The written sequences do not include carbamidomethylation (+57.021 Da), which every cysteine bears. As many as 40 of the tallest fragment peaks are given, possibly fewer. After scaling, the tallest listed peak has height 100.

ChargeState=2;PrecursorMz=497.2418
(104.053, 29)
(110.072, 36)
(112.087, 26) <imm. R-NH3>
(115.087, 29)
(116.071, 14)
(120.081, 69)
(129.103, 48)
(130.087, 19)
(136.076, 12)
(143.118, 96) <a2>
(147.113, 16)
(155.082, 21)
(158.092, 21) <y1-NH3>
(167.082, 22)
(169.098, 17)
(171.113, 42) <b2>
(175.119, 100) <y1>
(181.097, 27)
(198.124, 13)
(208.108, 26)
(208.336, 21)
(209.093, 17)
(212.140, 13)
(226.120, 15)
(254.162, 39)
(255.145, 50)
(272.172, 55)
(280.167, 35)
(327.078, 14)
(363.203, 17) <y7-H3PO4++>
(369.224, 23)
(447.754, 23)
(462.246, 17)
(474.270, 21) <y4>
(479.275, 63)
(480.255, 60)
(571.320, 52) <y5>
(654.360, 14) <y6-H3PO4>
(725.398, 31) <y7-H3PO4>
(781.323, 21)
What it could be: {"GIAT(ph)PALDR": "secure"}
Molecular formula: C39H69N12O16P
Explained intensity: 33%
Backbone bonds with an ion: 4 of 8
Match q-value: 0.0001
Protein match: V-type proton ATPase catalytic subunit A (vma-1, P11592)
Residues: 118-126
Stretches of unproven order: G1-I2, A3-T4, A6-D8

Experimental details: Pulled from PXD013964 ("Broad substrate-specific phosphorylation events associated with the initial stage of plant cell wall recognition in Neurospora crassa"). The sample analysed here came from Neurospora crassa. Protease used: trypsin. The data come from Q Exactive.